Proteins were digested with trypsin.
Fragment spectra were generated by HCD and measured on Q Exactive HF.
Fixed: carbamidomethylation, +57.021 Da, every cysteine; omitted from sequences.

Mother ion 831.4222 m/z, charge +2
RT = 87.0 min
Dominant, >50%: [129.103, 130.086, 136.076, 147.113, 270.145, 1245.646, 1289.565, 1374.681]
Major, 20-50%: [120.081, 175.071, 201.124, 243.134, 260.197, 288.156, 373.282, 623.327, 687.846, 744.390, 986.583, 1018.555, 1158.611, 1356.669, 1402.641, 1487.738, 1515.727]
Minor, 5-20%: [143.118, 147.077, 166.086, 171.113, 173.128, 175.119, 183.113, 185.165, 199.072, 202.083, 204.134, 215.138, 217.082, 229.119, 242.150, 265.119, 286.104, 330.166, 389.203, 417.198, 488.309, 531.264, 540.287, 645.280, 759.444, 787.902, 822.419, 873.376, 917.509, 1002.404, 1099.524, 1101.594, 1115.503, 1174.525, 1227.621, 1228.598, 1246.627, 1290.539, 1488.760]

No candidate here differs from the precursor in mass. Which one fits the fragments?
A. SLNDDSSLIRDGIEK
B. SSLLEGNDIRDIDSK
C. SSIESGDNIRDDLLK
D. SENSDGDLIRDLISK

Answer: C (SSIESGDNIRDDLLK).

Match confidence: 99%
Annotated peaks:
y1: 147.113
b3-H2O: 270.145
y11: 1245.646
y12: 1374.681
b12: 1289.565
y1-H2O: 129.103
y1-NH3: 130.086
y2: 260.197
b13: 1402.641
b14: 1515.727
y10: 1158.611
b2: 175.071
a14: 1487.738
y13^2: 744.390
internal IE: 243.134
y11^2: 623.327
y12^2: 687.846
b3: 288.156
internal SI: 201.124
y3: 373.282
y12-H2O: 1356.669
b4: 417.198
y11-NH3: 1228.598
y14^2: 787.902
internal DL: 229.119
internal SI-CO: 173.128
y4: 488.309
b12^2: 645.280
a2: 147.077
precursor-H2O^2: 822.419
y6: 759.444
internal IE-CO: 215.138
b11: 1174.525
y9: 1101.594
internal ES-H2O: 199.072
y11-H2O: 1227.621
internal SI-H2O: 183.113
internal ES: 217.082
internal SIE: 330.166
a4: 389.203